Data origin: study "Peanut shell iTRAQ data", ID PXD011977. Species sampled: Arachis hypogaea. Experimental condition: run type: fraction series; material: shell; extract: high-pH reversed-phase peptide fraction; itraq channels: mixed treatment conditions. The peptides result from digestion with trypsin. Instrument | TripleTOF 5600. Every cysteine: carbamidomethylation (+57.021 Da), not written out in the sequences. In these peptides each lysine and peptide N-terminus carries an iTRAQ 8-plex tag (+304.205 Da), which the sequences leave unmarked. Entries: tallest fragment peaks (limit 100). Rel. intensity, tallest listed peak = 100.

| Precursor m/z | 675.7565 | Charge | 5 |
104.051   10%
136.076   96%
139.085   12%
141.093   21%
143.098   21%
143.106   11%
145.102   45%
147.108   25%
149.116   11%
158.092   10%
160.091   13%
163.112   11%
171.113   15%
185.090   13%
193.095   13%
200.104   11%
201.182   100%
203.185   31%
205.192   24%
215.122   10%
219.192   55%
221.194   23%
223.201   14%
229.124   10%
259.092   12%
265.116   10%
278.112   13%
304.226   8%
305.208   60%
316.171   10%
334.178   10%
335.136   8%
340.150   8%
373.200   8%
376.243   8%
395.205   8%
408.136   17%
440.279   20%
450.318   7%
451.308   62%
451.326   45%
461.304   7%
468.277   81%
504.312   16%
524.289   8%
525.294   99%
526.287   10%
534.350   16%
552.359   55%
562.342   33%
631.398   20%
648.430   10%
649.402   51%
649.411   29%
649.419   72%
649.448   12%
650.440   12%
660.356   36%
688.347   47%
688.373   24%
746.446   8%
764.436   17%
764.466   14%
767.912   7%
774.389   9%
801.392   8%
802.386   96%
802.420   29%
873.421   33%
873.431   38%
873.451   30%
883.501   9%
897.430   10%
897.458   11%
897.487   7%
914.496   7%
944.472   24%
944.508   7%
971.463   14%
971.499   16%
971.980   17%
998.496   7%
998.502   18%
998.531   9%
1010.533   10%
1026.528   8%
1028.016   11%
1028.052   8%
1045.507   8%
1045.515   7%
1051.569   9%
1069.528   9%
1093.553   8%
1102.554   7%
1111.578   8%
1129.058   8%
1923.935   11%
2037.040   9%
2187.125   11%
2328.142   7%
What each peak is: {"M immonium": 104.051, "Y immonium": 136.076, "internal AAG": 200.104, "internal GYN": 335.136, "internal YED": 408.136, "a1": 440.279, "y1": 451.326, "b1": 468.277, "b2": 525.294, "y2-H2O": 534.350, "y2": 552.359, "y3-H2O": 631.398, "y3": 649.419, "a3": 660.356, "b3": 688.373, "y4-H2O": 746.446, "y4": 764.436, "b9^2": 767.912, "b5": 873.451, "b6": 944.472, "b12^2": 971.499, "b13^2": 1028.052, "b7": 1045.515, "b14^2": 1093.553, "b8": 1102.554, "b15^2": 1129.058, "b12-H2O": 1923.935, "b13-H2O": 2037.040, "b16": 2328.142}
Peptide call: YGYNAATGKYEDLMAAGIIDPTK (99%)
Monoisotopic mass: 3373.7996 Da | Share of listed intensity explained: 36% | Measured neutral mass: 3373.746 Da